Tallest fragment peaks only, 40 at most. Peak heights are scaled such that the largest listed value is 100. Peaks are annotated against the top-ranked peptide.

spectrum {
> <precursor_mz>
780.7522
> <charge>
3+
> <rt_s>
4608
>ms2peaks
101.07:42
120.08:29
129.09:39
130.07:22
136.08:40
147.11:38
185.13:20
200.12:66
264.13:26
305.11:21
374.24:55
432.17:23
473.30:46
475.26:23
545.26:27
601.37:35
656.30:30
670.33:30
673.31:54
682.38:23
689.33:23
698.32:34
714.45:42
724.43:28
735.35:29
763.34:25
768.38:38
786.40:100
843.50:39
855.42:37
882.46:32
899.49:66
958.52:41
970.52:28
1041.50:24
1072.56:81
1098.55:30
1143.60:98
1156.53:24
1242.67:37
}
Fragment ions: 374.24 [y3 +NIK] | 601.37 [y5 +QV] | 714.45 [y6 +L] | 843.50 [y7 +E] | 958.52 [y8 +D] | 1072.56 [y9 +N] | 1143.60 [y10 +A] | 1242.67 [y11 +V] | 432.17 [b4] | 545.26 [b5 +L] | 673.31 [b6 +Q] | 786.40 [b7 +L] | 899.49 [b8 +L] | 970.52 [b9 +A] | 768.38 [b7-H2O] | 882.46 [b8-NH3] | 185.13 [int LA] | 101.07 [immonium Q]
Rank 1: TSDQLQLLAQVANDELQVNIK
Posterior probability: 99%
Molecular formula: C100H170N28O36
Share of listed intensity explained: 56%
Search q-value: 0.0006
Cleavage: one end was not made by the enzyme
Residues whose order the peaks leave open: T1-Q4, Q17-V18, N19-K21

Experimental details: Protease used: trypsin.